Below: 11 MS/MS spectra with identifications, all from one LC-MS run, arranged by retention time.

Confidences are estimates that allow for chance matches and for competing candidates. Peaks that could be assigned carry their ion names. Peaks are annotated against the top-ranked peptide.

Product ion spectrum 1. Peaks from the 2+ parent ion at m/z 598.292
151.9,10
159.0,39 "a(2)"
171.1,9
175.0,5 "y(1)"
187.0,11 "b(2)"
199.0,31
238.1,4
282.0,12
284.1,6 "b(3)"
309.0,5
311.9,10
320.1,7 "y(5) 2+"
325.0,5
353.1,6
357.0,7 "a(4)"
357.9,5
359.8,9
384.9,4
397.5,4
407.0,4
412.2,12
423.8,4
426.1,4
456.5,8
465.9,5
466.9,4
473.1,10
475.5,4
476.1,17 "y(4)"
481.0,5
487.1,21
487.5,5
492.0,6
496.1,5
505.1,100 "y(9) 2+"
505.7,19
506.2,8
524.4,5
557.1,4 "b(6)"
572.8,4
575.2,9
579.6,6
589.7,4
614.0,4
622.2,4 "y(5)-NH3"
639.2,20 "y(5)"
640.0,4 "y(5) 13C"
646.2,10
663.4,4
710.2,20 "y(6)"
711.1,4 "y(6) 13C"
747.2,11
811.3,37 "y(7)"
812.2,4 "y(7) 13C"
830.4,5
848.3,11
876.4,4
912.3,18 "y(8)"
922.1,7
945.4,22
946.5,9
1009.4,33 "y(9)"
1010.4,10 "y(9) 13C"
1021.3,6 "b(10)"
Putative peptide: SVPTTAYGPM[Oxidation]R
Chance of being right: 99%
Could also be: none
Modified residues: oxidation on M10 | Theoretical neutral mass: 1194.5703 Da | Share of listed intensity explained: 50% | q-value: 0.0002

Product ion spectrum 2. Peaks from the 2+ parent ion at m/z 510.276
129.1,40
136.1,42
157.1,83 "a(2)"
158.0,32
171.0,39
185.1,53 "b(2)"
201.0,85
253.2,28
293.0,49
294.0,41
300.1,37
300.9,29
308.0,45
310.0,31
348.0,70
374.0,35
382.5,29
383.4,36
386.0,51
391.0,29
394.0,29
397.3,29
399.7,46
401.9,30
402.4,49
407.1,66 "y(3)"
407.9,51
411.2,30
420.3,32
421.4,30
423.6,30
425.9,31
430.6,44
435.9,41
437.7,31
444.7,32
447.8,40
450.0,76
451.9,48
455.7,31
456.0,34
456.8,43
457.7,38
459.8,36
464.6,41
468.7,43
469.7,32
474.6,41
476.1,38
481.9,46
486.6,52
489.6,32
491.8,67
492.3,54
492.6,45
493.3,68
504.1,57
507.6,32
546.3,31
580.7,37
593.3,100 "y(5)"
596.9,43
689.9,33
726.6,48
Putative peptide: LALEGELM[Oxidation]K
Chance of being right: 90%
Could also be: none
Modified residues: oxidation on M8 | Theoretical neutral mass: 1018.5369 Da | Share of listed intensity explained: 11% | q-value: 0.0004

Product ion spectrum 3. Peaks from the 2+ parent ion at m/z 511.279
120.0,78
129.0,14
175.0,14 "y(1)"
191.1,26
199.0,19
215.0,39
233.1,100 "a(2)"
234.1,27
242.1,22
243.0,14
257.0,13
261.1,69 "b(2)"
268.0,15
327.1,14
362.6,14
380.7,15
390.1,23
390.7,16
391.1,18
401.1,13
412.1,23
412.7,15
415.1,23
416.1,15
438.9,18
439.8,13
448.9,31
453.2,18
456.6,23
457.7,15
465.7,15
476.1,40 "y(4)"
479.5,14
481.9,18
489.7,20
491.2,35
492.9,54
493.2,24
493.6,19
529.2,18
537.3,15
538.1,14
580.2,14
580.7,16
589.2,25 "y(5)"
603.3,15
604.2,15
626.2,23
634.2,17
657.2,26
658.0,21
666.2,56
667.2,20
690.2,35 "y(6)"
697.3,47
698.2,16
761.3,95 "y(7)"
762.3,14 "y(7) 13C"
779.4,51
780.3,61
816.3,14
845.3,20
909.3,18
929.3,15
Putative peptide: FLATIPM[Oxidation]GR
Chance of being right: 99%
Could also be: none
Modified residues: oxidation on M7 | Theoretical neutral mass: 1020.5426 Da | Share of listed intensity explained: 23% | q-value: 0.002

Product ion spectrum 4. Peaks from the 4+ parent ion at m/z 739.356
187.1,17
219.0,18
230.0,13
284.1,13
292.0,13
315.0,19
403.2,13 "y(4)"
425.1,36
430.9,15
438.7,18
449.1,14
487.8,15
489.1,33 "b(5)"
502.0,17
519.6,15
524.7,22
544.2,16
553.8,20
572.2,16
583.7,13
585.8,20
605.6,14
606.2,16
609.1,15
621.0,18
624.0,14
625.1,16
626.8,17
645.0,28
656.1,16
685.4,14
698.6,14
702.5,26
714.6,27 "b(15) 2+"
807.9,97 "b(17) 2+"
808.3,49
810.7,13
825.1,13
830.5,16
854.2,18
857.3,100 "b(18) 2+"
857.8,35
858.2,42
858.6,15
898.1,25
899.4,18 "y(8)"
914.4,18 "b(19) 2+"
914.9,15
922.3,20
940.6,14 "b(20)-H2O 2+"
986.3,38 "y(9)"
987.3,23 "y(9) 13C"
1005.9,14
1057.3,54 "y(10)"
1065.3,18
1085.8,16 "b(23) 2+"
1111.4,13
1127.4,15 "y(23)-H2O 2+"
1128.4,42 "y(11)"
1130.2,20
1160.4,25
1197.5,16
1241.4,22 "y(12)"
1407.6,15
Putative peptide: GKGVM[Oxidation]PPKGGYAGPDADVIAASDYM[Oxidation]ANAAK
Chance of being right: 99%
Could also be: none
Modified residues: oxidation on M5 and oxidation on M25 | Theoretical neutral mass: 2953.3950 Da | Share of listed intensity explained: 36% | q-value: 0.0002

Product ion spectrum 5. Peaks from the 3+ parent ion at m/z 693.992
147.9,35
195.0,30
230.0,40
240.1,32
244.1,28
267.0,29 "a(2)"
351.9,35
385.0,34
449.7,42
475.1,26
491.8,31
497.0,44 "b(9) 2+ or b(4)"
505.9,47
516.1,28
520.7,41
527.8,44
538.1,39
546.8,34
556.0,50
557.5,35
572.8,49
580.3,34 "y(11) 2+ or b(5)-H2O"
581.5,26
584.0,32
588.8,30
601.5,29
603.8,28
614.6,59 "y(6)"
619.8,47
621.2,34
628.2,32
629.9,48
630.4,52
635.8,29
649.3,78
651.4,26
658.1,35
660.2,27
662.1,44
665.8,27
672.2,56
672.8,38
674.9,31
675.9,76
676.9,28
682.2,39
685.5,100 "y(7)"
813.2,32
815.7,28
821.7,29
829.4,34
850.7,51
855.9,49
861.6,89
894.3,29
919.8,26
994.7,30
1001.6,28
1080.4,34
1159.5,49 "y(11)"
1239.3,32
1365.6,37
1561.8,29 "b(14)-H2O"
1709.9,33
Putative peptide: M[Oxidation]FSDTDHAAM[Oxidation]QQALALAAR
Chance of being right: 90%
Could also be: none
Modified residues: oxidation on M1 and oxidation on M10 | Theoretical neutral mass: 2078.9514 Da | Share of listed intensity explained: 14% | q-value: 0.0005

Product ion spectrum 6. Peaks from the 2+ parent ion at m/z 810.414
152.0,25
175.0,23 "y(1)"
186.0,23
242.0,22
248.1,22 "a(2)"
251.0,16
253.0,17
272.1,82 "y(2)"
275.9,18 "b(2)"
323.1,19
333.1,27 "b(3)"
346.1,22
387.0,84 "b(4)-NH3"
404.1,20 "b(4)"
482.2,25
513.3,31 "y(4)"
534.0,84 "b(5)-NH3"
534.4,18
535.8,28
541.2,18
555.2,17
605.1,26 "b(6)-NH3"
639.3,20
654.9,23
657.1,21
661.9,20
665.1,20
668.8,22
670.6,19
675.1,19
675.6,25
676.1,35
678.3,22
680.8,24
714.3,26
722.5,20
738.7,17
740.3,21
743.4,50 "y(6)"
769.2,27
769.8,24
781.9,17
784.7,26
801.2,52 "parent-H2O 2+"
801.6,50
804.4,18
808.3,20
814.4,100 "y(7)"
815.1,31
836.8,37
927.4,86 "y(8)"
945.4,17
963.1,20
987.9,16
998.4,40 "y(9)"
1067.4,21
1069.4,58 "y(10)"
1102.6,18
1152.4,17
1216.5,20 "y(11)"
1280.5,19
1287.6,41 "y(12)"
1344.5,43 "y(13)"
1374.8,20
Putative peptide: QFGAM[Oxidation]AAIATEQLPR
Chance of being right: 99%
Could also be: none
Modified residues: oxidation on M5 | Theoretical neutral mass: 1618.8137 Da | Share of listed intensity explained: 48% | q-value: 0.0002

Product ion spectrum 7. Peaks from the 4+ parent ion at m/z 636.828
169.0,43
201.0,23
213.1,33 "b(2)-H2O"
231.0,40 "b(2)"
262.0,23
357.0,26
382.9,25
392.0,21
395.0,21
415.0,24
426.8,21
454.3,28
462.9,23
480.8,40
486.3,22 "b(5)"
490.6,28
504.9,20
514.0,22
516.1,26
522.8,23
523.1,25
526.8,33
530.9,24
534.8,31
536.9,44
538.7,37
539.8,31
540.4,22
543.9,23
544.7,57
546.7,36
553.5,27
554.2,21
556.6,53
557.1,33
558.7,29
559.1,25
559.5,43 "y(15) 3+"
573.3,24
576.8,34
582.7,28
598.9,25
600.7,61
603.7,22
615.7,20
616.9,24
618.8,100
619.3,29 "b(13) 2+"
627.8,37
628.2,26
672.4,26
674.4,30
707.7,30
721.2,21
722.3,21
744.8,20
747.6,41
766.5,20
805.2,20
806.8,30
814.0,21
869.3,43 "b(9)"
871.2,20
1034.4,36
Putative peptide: TEAALQAALPAAETVPHTLHEAM[Oxidation]R
Chance of being right: 90%
Could also be: none
Modified residues: oxidation on M23 | Theoretical neutral mass: 2543.2802 Da | Share of listed intensity explained: 11% | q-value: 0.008

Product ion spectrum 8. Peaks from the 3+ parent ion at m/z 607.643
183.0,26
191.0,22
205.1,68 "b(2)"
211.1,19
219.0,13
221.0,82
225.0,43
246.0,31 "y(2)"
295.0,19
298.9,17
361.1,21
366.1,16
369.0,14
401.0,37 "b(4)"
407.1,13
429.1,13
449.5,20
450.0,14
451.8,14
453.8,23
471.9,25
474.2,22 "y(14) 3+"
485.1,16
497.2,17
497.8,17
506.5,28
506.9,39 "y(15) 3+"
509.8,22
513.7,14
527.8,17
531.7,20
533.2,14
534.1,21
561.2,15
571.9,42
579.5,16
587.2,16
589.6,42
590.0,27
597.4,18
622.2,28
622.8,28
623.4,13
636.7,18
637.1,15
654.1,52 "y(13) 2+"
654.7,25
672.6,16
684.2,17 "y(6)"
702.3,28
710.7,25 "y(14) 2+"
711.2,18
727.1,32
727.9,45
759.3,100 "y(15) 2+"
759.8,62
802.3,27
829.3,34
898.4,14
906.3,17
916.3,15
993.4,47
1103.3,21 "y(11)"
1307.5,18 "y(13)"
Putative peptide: FGVPLGFGGPHAGYM[Oxidation]AVK
Chance of being right: 99%
Could also be: none
Modified residues: oxidation on M15 | Theoretical neutral mass: 1819.9080 Da | Share of listed intensity explained: 25% | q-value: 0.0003

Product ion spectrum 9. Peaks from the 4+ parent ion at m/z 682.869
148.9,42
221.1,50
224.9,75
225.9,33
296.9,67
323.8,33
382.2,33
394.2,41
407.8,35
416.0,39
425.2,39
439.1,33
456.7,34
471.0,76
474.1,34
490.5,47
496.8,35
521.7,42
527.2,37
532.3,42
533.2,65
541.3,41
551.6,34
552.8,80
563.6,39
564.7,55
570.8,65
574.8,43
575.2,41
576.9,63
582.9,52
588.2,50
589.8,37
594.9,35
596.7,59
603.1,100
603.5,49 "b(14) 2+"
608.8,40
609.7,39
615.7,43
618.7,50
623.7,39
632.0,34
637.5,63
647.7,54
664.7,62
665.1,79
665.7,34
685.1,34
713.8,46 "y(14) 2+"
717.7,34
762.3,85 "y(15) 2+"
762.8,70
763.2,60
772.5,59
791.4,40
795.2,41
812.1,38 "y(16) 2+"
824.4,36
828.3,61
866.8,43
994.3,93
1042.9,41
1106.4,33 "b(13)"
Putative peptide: TGGAGASGISSFIVPADTPGISLGKPDKK
Chance of being right: 90%
Could also be: none
Modified residues: none | Theoretical neutral mass: 2727.4443 Da | Share of listed intensity explained: 8% | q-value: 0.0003

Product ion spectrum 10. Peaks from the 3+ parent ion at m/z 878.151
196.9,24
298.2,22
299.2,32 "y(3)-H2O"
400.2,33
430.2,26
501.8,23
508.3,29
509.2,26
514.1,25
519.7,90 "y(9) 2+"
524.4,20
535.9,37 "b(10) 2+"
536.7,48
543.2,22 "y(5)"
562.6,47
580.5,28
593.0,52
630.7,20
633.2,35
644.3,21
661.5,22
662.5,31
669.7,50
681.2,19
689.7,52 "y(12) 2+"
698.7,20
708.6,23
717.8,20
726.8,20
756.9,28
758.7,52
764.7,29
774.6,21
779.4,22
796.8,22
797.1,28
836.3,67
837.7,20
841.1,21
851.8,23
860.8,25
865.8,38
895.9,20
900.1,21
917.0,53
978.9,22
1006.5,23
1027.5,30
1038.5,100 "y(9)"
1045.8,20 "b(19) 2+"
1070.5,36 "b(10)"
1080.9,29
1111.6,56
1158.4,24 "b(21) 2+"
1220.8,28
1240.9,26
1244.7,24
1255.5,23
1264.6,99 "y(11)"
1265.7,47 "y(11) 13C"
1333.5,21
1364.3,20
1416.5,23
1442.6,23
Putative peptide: TM[Oxidation]ADKPIILALANPEPEIRPEVAK
Chance of being right: 90%
Could also be: none
Modified residues: oxidation on M2 | Theoretical neutral mass: 2631.4306 Da | Share of listed intensity explained: 27% | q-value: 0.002

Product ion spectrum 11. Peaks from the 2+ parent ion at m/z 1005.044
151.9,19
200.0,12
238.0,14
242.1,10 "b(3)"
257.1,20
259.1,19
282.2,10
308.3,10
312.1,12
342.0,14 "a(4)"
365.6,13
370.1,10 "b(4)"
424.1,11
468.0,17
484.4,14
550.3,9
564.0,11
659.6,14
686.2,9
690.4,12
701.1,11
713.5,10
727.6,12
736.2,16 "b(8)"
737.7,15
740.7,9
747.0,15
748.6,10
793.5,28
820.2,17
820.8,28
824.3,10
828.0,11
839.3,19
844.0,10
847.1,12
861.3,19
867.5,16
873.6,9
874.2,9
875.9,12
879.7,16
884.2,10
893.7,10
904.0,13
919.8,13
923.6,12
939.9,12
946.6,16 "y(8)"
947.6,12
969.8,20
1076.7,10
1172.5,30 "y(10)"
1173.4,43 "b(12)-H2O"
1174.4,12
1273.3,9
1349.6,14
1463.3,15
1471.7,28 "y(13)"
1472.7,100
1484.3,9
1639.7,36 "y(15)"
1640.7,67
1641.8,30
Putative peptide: IGAQPAPTTPEQFAALIQR
Chance of being right: 90%
Could also be: none
Modified residues: none | Theoretical neutral mass: 2008.0742 Da | Share of listed intensity explained: 19% | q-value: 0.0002

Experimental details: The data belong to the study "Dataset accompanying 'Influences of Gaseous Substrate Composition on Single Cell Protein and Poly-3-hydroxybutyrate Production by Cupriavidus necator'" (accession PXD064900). Species of origin: Cupriavidus necator H16. Cell lysis and trypsin digestion by pressure cycling; nanoLC 240 min on Ultimate 3000 with Orbitrap Fusion Lumos, data-dependent OT-IT acquisition; label-free quantification in Proteome Discoverer. Recorded for this sample: strain: H16 (ATCC 17699); material: cell pellet; medium: defined minimal medium DSM 55 modified. Proteolytic enzyme: trypsin. Acquisition was done on Orbitrap Fusion Lumos. Expect fragment mass errors of up to 0.5 m/z.